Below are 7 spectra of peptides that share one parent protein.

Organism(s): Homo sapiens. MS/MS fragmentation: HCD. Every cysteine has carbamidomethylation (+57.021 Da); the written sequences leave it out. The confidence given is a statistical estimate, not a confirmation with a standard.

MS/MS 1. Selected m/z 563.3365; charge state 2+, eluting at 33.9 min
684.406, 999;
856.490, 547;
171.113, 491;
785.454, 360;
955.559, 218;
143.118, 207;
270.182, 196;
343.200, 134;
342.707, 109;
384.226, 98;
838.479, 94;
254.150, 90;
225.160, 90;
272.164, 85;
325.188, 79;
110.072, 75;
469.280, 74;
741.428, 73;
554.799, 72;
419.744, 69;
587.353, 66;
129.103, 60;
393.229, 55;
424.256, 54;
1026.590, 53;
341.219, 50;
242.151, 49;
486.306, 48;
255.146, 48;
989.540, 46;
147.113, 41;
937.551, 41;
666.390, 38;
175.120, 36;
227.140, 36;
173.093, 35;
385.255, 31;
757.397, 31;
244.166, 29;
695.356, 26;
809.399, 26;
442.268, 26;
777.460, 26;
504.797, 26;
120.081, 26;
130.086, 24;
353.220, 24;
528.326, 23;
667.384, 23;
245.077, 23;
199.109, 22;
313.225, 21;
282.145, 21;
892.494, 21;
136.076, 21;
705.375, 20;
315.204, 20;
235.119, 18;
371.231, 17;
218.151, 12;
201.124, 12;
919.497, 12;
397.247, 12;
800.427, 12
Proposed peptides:
1) VAVATPTTLPR, very high
Assignments: a2 = 143.118, b2 = 171.113, int. AT = 173.093, y1 = 175.120, int. TP = 199.109, int. AVA = 242.151, y2-NH3 = 255.146, b3 = 270.182, a4 = 313.225, b4 = 341.219, y6^2 = 342.707, int. AVAT = 343.200, y7-H2O^2 = 384.226, y3 = 385.255, y7^2 = 393.229, y8-H2O^2 = 419.744, b5-H2O = 424.256, b5 = 442.268, y4-NH3 = 469.280, y4 = 486.306, y10-H2O^2 = 504.797, y5 = 587.353, y6-H2O = 666.390, y6-NH3 = 667.384, y6 = 684.406, y7 = 785.454, y8-H2O = 838.479, y8 = 856.490, y9-H2O = 937.551, y9 = 955.559, y10 = 1026.590

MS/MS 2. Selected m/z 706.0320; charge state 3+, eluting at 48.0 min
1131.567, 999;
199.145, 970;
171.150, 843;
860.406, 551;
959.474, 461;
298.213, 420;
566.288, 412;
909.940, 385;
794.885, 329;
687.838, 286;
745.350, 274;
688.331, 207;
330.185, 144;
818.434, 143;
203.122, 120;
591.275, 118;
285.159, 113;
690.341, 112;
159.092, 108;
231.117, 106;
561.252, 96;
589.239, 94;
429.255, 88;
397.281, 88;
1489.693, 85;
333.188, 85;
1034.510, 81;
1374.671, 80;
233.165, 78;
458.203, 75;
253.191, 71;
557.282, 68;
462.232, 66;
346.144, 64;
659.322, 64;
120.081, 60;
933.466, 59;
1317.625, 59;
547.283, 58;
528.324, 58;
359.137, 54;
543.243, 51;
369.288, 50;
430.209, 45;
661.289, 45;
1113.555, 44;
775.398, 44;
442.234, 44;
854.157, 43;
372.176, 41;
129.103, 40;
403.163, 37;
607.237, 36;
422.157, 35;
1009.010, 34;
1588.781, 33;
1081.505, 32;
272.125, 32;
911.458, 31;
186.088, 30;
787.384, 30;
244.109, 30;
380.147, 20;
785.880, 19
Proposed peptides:
1) VVVVMVDGWPTDKVEEASR, very high
Assignments: imm(W) = 159.092, a2 = 171.150, b2 = 199.145, int. VM-CO = 203.122, int. VM = 231.117, int. GW = 244.109, int. VDG = 272.125, b3 = 298.213, int. VVM = 330.185, y3 = 333.188, int. MVD = 346.144, int. DGW = 359.137, a4 = 369.288, b4 = 397.281, int. MVDG = 403.163, int. VVVM = 429.255, int. PTDK = 442.234, int. VDGW = 458.203, y4 = 462.232, b5 = 528.324, y10-H2O^2 = 557.282, y10^2 = 566.288, y5 = 591.275, y11^2 = 659.322, y12^2 = 687.838, y6 = 690.341, y13^2 = 745.350, y14-H2O^2 = 785.880, y14^2 = 794.885, y7 = 818.434, y15^2 = 860.406, y16^2 = 909.940, y8 = 933.466, y17^2 = 959.474, y18^2 = 1009.010, y9 = 1034.510, y10-H2O = 1113.555, y10 = 1131.567, y12 = 1374.671, y13 = 1489.693

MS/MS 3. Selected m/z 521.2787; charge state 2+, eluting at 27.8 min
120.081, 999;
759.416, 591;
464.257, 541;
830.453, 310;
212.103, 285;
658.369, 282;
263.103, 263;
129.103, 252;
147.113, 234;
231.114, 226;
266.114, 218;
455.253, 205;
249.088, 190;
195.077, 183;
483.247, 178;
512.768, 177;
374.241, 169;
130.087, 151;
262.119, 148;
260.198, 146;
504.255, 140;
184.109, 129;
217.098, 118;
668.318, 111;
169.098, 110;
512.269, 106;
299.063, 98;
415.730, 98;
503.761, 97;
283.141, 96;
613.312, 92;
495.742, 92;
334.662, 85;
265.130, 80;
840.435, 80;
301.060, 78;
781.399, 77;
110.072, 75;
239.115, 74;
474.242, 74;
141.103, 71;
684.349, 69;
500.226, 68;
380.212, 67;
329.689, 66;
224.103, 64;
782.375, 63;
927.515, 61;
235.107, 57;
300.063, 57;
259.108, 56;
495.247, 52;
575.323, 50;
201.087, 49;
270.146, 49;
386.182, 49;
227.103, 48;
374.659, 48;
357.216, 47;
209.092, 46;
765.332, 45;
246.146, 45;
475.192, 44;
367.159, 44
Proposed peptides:
1) NPATHFNLK, very high
Assignments: imm(H) = 110.072, imm(F) = 120.081, y1-H2O = 129.103, y1-NH3 = 130.087, int. PA-CO = 141.103, y1 = 147.113, int. PA = 169.098, a2 = 184.109, b2-NH3 = 195.077, b2 = 212.103, int. TH = 239.115, y2 = 260.198, int. FN = 262.119, b3-H2O = 265.130, b3-NH3 = 266.114, int. PAT = 270.146, b3 = 283.141, y5^2 = 329.689, b6^2 = 334.662, y3-NH3 = 357.216, b4-NH3 = 367.159, y3 = 374.241, y6^2 = 380.212, int. THF = 386.182, y7^2 = 415.730, y8-H2O^2 = 455.253, y8^2 = 464.257, int. THFN = 500.226, precursor-H2O^2 = 512.269, precursor-NH3^2 = 512.768, y5 = 658.369, b6 = 668.318, y6 = 759.416, b7-NH3 = 765.332, y7 = 830.453, y8 = 927.515

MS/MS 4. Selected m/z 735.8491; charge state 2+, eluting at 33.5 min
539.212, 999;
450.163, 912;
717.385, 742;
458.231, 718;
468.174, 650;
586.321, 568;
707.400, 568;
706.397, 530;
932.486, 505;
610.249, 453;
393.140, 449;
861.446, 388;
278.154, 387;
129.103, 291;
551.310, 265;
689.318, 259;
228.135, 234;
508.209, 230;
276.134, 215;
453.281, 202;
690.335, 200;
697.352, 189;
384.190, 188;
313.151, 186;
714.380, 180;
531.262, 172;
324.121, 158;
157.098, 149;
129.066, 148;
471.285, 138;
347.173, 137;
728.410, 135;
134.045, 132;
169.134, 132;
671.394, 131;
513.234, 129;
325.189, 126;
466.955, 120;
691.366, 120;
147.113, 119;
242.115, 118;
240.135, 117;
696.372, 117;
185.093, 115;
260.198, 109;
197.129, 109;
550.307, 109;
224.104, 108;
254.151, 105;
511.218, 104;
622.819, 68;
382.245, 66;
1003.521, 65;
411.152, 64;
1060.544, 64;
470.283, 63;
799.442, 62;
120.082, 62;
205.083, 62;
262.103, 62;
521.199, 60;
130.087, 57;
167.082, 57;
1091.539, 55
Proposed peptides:
1) [Gln->pyro-Glu]-QDPSGAAFQKPVGAD, very high
Assignments: imm(F) = 120.082, int. GA = 129.066, int. VG-CO = 129.103, y1 = 134.045, int. VG = 157.098, int. PS-H2O = 167.082, int. PV-CO = 169.134, int. PS = 185.093, int. PV = 197.129, y2 = 205.083, int. PSG-H2O = 224.104, int. VGA = 228.135, int. PSG = 242.115, int. PVG = 254.151, y3 = 262.103, int. FQ = 276.134, int. PSGA = 313.151, b3 = 324.121, int. PVGA = 325.189, int. AFQ = 347.173, int. KPVG = 382.245, int. PSGAA = 384.190, b4-H2O = 393.140, b4 = 411.152, b5-H2O = 450.163, int. QKPV = 453.281, y5 = 458.231, b5 = 468.174, a6 = 511.218, b6-H2O = 521.199, b6 = 539.212, y6 = 586.321, b7 = 610.249, y13^2 = 622.819, y7-H2O = 696.372, y7-NH3 = 697.352, y7 = 714.380, y8 = 861.446, y9 = 932.486, y10 = 1003.521, y11 = 1060.544

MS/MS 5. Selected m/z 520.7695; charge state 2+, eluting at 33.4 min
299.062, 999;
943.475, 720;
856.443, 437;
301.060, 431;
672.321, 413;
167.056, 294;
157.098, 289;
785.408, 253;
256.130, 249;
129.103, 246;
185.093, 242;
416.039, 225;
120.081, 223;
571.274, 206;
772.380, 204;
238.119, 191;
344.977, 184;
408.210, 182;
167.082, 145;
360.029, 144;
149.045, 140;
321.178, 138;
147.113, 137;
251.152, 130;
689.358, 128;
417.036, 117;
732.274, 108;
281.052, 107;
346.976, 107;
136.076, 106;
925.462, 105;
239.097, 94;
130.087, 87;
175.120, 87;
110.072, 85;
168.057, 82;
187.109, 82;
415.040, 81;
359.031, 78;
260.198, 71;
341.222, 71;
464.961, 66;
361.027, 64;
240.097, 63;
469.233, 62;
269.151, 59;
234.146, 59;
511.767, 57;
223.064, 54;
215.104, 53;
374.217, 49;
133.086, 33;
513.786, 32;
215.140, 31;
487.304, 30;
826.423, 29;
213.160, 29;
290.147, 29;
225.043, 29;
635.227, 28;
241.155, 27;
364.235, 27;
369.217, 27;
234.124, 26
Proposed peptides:
1) PSALTYSSSK, very high
Assignments: y1-H2O = 129.103, y1-NH3 = 130.087, imm(Y) = 136.076, y1 = 147.113, a2 = 157.098, b2-H2O = 167.082, b2 = 185.093, int. LT = 215.140, y2 = 234.146, b3-H2O = 238.119, b3 = 256.130, y3 = 321.178, a4 = 341.222, b4 = 369.217, y4 = 408.210, precursor-H2O^2 = 511.767, y5 = 571.274, y6 = 672.321, y7 = 785.408, y8 = 856.443, y9-H2O = 925.462, y9 = 943.475

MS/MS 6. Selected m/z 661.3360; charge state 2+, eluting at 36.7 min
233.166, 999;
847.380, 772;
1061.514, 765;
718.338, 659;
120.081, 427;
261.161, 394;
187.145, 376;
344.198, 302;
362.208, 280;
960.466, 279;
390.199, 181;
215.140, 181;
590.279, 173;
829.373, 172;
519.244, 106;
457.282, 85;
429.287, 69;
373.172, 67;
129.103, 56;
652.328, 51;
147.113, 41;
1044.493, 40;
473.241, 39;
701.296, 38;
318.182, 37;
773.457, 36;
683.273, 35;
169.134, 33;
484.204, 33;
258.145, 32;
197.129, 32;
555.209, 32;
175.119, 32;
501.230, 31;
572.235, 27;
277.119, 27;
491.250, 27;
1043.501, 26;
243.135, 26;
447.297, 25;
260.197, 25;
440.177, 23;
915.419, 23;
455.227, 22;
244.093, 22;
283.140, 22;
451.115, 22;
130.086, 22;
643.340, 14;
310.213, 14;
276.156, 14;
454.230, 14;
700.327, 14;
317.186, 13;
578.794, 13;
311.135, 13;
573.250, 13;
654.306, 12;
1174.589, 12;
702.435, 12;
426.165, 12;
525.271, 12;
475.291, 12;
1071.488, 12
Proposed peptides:
1) FITIEGAAENEK, very high
Assignments: imm(F) = 120.081, y1-H2O = 129.103, y1-NH3 = 130.086, y1 = 147.113, int. IT-CO = 187.145, int. IT-H2O = 197.129, int. IT = 215.140, a2 = 233.166, int. IE = 243.135, int. EN = 244.093, y2-H2O = 258.145, b2 = 261.161, y2 = 276.156, b3-H2O = 344.198, b3 = 362.208, y3-NH3 = 373.172, y3 = 390.199, a4 = 447.297, b4-H2O = 457.282, b4 = 475.291, y4-H2O = 501.230, y4 = 519.244, y5-NH3 = 573.250, y11-H2O^2 = 578.794, y5 = 590.279, b6-H2O = 643.340, precursor-H2O^2 = 652.328, y7-H2O = 700.327, y7 = 718.338, y8-H2O = 829.373, y8 = 847.380, y9 = 960.466, y10-H2O = 1043.501, y10-NH3 = 1044.493, y10 = 1061.514, y11 = 1174.589

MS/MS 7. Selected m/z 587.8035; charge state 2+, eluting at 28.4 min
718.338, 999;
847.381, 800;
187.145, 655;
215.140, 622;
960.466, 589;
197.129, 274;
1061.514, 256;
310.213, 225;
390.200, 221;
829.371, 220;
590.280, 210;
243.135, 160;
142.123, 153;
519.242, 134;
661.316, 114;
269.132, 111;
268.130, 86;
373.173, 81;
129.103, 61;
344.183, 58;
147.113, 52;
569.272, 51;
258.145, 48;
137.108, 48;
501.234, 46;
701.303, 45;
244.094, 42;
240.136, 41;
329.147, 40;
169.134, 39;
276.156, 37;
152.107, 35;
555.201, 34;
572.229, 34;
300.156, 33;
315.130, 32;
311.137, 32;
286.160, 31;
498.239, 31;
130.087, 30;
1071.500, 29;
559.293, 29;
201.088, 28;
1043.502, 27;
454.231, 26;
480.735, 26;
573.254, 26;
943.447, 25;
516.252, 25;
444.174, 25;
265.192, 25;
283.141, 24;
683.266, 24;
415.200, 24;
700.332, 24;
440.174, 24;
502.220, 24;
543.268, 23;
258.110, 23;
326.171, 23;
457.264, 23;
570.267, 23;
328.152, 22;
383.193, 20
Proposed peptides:
1) ITIEGAAENEK, very high
Assignments: y1-H2O = 129.103, y1-NH3 = 130.087, y1 = 147.113, a2 = 187.145, b2-H2O = 197.129, int. AE = 201.088, b2 = 215.140, int. IE = 243.135, int. EN = 244.094, int. EGA = 258.110, y2-H2O = 258.145, y2 = 276.156, int. IEG = 300.156, b3-H2O = 310.213, int. AEN = 315.130, int. TIE-H2O = 326.171, int. EGAA = 329.147, int. TIE = 344.183, y3-NH3 = 373.173, y3 = 390.200, int. AENE = 444.174, b4 = 457.264, y9^2 = 480.735, y4-H2O = 501.234, y4-NH3 = 502.220, y4 = 519.242, y5-NH3 = 573.254, y5 = 590.280, y6 = 661.316, y7-H2O = 700.332, y7 = 718.338, y8-H2O = 829.371, y8 = 847.381, y9-NH3 = 943.447, y9 = 960.466, y10-H2O = 1043.502, y10 = 1061.514

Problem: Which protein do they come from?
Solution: Vitrin (VIT, Q6UXI7).

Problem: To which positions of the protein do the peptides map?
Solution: PSALTYSSSK (147-156), VAVATPTTLPR (192-202), QDPSGAAFQKPVGAD (250-264), NPATHFNLK (340-348), VVVVMVDGWPTDKVEEASR (397-415), FITIEGAAENEK (426-437), ITIEGAAENEK (427-437).

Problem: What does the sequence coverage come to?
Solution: Residues covered: 76; residues in the protein: 678; coverage: 11%.